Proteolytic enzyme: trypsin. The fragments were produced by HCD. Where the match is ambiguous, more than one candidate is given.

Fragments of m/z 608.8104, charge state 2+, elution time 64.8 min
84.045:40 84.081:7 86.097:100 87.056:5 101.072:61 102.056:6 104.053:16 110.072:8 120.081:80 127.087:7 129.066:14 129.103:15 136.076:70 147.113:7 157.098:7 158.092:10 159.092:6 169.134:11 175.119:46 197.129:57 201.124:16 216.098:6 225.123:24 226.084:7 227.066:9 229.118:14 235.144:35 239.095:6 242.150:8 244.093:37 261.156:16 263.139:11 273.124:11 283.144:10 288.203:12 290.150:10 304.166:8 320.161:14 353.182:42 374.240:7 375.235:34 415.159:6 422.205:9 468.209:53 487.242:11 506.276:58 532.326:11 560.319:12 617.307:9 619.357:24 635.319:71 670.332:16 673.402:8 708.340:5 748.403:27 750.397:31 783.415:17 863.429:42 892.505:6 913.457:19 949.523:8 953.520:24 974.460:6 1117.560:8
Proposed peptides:
* VGFYMSPLFR, probability 0.90
Molecular formula: C59H85N13O13S
Precursor error: -3.9 ppm
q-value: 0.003
Neutral mass: 1215.606 Da
Stretches of unproven order: P7-F9
Explained peaks:
y1+ 175.119
y4+ 532.326
y5+ 619.357
y6+ 750.397
y7+ 913.457
y9+ 1117.560
b2+ 157.098
b3+ 304.166
y1-NH3+ 158.092
a2+ 129.103
L/I immonium 86.097
M immonium 104.053
F immonium 120.081
Y immonium 136.076
Probably mixed in: YVGILGYFQR (2+, m/z 608.33): b2+ 263.139, b3+ 320.161, y5+ 670.332, y6+ 783.415, y8+ 953.520